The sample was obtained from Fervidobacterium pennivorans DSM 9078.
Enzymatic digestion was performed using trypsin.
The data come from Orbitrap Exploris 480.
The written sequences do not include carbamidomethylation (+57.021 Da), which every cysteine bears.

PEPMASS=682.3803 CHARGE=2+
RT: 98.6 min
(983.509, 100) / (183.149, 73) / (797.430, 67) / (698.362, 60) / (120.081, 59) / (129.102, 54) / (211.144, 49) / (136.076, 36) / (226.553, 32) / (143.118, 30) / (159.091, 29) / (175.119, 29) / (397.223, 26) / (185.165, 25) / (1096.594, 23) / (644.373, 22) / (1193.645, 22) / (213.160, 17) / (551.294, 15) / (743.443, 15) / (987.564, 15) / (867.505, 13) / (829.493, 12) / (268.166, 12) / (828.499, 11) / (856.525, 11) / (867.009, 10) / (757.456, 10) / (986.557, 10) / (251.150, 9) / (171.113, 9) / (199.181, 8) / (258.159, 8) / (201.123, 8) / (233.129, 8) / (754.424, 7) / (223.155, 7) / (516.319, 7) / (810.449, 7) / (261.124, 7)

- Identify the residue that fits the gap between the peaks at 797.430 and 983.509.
  Observed difference: 186.079. Matching residue: tryptophan (W). Residue mass: 186.079.

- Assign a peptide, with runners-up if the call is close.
  1. GIPLWVFYVNR (prob. 99%)

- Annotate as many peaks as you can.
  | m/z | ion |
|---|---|
| 175.119 | y1 |
| 551.294 | y4 |
| 698.362 | y5 |
| 797.430 | y6 |
| 983.509 | y7 |
| 1096.594 | y8 |
| 1193.645 | y9 |
| 171.113 | b2 |
| 268.166 | b3 |
| 143.118 | a2 |
| 183.149 | internal IP-CO |
| 211.144 | internal IP |
| 397.223 | internal PLW |
| 120.081 | immonium F |
| 136.076 | immonium Y |
| 159.091 | immonium W |